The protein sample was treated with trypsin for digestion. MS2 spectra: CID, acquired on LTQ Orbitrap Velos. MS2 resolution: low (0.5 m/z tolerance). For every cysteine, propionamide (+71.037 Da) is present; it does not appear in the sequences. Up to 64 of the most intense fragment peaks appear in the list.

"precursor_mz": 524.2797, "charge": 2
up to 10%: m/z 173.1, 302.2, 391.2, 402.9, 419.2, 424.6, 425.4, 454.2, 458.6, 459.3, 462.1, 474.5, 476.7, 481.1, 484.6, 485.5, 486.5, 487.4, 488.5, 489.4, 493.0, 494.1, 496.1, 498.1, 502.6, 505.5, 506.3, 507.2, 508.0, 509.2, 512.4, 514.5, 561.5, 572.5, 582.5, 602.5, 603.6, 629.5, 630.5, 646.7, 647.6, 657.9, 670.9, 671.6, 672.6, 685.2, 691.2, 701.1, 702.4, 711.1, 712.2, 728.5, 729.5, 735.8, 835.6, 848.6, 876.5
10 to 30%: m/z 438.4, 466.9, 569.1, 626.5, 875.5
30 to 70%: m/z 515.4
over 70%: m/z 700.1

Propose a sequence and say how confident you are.
ATFVYATFK
Estimated probability: 98%
Not ruled out: none

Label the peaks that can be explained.
173.1 [b2+], 302.2 [b3-H2O+], 419.2 [b4+], 438.4 [y7++], 515.4 [precursor-H2O++], 629.5 [y5+], 630.5 [y5+ 13C], 728.5 [y6+], 729.5 [y6+ 13C], 875.5 [y7+], 876.5 [y7+ 13C]

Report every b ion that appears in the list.
b2 and b4.

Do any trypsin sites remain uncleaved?
The peptide contains none.

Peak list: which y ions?
y5, y6 and y7.

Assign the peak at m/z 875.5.
m/z 875.5 = y7+; the last 7 residues (FVYATFK), charge 1+.